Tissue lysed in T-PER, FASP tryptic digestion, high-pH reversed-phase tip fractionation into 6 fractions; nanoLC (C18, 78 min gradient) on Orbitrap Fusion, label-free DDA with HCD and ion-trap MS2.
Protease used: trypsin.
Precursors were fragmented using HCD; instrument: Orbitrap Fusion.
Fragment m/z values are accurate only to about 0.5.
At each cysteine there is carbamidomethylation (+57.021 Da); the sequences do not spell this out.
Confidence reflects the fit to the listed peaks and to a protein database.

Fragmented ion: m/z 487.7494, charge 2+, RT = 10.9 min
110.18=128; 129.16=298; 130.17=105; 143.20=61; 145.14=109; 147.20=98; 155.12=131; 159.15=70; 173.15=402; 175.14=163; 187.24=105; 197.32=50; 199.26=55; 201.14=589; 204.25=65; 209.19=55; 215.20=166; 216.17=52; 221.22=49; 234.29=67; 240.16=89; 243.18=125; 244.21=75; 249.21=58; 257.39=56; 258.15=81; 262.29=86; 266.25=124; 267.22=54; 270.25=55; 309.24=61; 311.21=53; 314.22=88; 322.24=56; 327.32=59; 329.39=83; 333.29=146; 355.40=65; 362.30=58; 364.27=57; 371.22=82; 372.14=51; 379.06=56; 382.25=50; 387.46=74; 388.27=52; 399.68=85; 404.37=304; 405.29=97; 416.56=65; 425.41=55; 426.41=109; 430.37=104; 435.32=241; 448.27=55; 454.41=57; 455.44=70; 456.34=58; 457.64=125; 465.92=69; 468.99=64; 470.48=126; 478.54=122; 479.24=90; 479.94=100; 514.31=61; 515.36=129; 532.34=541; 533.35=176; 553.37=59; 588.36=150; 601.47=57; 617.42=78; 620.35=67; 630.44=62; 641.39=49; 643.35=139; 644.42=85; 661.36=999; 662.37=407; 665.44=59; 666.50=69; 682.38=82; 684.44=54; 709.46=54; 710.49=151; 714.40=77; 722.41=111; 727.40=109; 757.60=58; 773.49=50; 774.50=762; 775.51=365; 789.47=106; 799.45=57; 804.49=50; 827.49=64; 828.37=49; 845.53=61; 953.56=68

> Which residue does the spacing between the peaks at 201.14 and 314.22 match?
The peaks are 113.08 apart, matching leucine or isoleucine (L/I) with residue mass 113.08.

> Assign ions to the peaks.
mz,ion
175.14,y1
262.29,y2
333.29,y3
404.37,y4
532.34,y5
661.36,y6
774.50,y7
201.14,b2
314.22,b3
514.31,y5-H2O
643.35,y6-H2O
553.37,b5-H2O
173.15,a2
405.29,y4 M+1
533.35,y5 M+1
662.37,y6 M+1
775.51,y7 M+1

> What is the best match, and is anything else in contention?
AEIEQAASR [0.99]

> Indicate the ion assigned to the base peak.
m/z 661.36, ion y6, the last 6 residues (EQAASR), charge 1+.

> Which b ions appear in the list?
b2 and b3.